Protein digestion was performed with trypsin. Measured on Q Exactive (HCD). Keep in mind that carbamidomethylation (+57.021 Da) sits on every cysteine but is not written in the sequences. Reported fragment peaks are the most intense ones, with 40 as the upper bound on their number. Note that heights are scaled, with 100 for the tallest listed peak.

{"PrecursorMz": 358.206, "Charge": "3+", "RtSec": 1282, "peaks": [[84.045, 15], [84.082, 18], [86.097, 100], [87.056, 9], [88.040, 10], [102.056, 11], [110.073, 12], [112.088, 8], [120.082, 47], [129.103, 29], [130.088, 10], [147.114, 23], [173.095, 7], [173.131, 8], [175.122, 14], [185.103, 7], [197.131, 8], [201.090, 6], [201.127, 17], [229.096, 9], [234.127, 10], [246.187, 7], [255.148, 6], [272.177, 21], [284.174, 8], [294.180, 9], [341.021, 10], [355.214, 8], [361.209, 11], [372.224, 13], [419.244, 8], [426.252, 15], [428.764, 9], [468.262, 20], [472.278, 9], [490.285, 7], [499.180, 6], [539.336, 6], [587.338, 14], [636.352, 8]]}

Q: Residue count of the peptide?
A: Number of residues: 9.

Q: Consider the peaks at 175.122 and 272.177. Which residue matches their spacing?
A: Observed difference: 97.055. Matching residue: proline (P). Residue mass: 97.053.

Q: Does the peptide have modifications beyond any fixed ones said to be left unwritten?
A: Modifications to report: none.

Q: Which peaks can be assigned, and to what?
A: 175.122 y1+ +R; 272.177 y2+ +P; 419.244 y3+ +F; 490.285 y4+ +A; 587.338 y5+ +P; 372.224 y6++ +R; 428.764 y7++ +L; 472.278 y8++ +S; 255.148 y2-NH3+; 468.262 b4-H2O+; 636.352 b6-H2O+; 102.056 a1+; 173.131 SL-CO internal; 201.127 SL internal; 84.045 imm(E-H2O); 86.097 imm(L/I); 112.088 imm(R-NH3); 120.082 imm(F)

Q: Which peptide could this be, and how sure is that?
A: ESLRPAFPR, probability 99%

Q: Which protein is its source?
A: AP-3 complex subunit delta-1 (AP3D1, O14617), residues 179 to 187.

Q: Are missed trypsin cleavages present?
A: No missed sites.

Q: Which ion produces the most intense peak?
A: What appears at m/z 86.097 is imm(L/I), namely the immonium ion of leucine or isoleucine.

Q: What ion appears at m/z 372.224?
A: m/z 372.224 = y6++; the last 6 residues (RPAFPR), charge 2+.